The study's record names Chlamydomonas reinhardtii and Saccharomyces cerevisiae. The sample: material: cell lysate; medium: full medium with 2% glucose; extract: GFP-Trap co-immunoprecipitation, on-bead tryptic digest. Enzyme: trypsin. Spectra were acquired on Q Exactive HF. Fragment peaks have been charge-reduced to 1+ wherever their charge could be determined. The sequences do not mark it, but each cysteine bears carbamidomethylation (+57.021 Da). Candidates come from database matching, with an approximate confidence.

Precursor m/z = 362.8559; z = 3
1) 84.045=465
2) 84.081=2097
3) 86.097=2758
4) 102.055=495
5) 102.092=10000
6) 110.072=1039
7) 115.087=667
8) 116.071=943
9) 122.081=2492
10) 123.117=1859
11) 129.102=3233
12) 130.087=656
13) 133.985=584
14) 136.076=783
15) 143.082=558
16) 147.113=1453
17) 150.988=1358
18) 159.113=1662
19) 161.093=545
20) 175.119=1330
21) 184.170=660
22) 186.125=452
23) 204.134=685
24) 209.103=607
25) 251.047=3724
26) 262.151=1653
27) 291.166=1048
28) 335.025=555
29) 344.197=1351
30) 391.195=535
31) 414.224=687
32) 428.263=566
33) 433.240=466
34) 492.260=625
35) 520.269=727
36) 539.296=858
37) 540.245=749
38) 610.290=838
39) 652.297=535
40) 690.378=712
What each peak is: 147.113 y1 +K | 204.134 y2 +G | 291.166 y3 +S | 433.240 y5 +AA | 520.269 y6 +S | 690.378 y8 +GI | 414.224 y9^2 +H | 129.102 y1-H2O | 130.087 y1-NH3 | 186.125 y2-H2O | 344.197 y4-H2O | 161.093 a2 | 84.081 imm(K-NH3) | 86.097 imm(L/I) | 110.072 imm(H)
Likeliest peptide: STAHGISAASGK [high, 99%]
Mods: none | Bond coverage: 7 of 11 | Protein match: Inorganic phosphate transporter PHO84 (PHO84, P25297) | Residues: 481-492 | Species: Saccharomyces cerevisiae | Precursor neutral mass: 1085.546 Da